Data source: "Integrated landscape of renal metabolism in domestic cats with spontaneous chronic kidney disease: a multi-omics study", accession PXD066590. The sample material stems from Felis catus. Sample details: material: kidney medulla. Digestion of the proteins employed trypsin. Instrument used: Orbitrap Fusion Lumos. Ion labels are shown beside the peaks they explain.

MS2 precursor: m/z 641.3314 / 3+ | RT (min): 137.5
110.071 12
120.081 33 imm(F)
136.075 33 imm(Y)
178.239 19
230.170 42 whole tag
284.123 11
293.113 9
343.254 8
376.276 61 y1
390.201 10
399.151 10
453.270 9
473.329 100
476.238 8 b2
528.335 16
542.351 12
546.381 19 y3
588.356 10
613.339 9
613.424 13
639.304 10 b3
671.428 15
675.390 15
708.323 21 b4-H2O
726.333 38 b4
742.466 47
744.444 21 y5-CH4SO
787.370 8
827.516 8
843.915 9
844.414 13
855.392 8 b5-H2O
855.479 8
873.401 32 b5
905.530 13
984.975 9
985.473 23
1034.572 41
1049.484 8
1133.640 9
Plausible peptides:
#1 [TMT6plex]-DMYSFLQDM[Oxidation]GLK[TMT6plex]: 0.99
Mods: a TMT 6/10/11-plex tag on the N-terminus, oxidation on M9 and a TMT 6/10/11-plex tag on K12; Formula: C80[13C]8H138N16[15N]2O25S2; Precursor mass error: -0.4 ppm; Cleavages seen: 6 of 11; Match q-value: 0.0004; Precursor neutral mass: 1920.972 Da; Order not shown by the fragments: D1-M2, L6-M9, G10-L11
Looks chimeric with: [TMT6plex]-LISQAYEVLSDPK[TMT6plex], charge 3, m/z 641.04; its peaks: y2 473.329, y3 588.356, b4 671.428, y4 675.390, b5 742.466, b6 905.530, b7 1034.572, b8 1133.640